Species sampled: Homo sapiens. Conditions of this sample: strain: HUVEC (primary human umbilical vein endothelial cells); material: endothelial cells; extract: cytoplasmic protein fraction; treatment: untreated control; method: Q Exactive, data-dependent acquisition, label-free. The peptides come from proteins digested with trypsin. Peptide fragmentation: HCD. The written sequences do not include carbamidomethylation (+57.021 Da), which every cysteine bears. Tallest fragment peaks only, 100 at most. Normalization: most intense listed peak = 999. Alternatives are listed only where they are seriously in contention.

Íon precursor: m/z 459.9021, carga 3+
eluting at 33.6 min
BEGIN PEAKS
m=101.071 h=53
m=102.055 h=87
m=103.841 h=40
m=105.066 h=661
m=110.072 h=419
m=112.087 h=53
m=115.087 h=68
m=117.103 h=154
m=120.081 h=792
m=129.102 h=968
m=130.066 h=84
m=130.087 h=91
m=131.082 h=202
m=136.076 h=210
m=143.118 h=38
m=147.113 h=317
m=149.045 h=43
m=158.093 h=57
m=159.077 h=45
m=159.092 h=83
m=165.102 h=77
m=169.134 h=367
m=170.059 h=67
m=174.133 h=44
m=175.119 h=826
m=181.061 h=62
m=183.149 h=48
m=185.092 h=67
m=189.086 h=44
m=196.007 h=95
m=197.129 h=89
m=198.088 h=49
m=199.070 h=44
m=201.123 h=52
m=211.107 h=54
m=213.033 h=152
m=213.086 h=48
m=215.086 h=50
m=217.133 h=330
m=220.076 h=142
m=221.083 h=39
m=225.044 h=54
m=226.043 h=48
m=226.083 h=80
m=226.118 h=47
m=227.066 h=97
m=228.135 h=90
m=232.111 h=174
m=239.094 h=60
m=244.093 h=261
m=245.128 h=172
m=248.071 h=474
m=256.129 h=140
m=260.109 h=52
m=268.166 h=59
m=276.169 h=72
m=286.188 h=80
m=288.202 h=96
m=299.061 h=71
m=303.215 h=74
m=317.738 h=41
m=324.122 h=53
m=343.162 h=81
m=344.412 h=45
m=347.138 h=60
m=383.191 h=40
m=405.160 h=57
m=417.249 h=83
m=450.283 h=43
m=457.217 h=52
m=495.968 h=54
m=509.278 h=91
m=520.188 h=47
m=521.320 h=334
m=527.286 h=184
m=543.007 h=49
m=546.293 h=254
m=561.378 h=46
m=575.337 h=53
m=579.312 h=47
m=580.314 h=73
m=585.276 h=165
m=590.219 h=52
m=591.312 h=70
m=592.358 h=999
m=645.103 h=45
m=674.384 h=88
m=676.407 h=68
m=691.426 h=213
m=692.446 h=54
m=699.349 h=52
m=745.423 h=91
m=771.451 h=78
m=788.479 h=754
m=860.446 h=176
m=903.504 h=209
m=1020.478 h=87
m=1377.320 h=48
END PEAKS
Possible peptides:
1. SCVQDPVAAFKR (prob. 99%)
Molecular formula: C59H96N18O18S; Theoretical neutral mass: 1376.6871 Da; Backbone bonds with an ion: 10 of 11; From protein: Protein TANC1 (TANC1, Q9C0D5); Organism: Homo sapiens; Precursor neutral mass: 1376.684 Da; Order not fixed by the main ion series: S1-C2
Fragment assignments:
592.358 y5+
175.119 y1+
120.081 F immonium
788.479 y7+
248.071 b2+
521.320 y4+
217.133 y3-NH3++
691.426 y6+
903.504 y8+
220.076 a2+
343.162 internal VQD
286.188 y2-NH3+
771.451 y7-NH3+
303.215 y2+
347.138 b3+
268.166 internal PVA
158.093 y1-NH3+
101.071 Q immonium
112.087 R-NH3 immonium
575.337 y5-NH3+
590.219 b5+
450.283 y3+
383.191 internal DPVA